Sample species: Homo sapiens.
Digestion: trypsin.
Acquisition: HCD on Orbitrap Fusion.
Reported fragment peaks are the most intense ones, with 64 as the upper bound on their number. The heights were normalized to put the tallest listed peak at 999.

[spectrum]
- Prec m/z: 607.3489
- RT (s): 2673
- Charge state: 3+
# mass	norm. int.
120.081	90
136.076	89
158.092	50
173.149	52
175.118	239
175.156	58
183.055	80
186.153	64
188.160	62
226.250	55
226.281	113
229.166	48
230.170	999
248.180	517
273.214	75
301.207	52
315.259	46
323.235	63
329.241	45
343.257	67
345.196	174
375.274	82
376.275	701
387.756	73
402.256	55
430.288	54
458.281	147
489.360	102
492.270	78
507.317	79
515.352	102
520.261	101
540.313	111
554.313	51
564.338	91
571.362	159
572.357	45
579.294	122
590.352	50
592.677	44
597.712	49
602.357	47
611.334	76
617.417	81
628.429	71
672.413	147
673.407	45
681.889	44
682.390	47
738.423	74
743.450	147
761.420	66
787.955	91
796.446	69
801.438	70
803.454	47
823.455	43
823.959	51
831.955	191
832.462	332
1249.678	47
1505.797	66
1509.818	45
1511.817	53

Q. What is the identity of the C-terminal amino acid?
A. R, arginine.

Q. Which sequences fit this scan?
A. (tmt)-DLLTMNEELK(tmt)R (prob. 99%)

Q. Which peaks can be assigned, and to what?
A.
158.092 → y1-NH3
175.118 → y1
230.170 → cleaved tag
323.235 → y3++
345.196 → b1
387.756 → y4++
430.288 → a2
458.281 → b2
515.352 → y2-NH3
571.362 → b3
628.429 → y3-NH3
672.413 → b4
681.889 → y9++
682.390 → y9++ isotope
738.423 → y10++
803.454 → b5
823.455 → b10++
823.959 → b10++ isotope
1249.678 → y8

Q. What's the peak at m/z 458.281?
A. The ion b2 accounts for m/z 458.281: the first 2 residues (DL), charge 1+.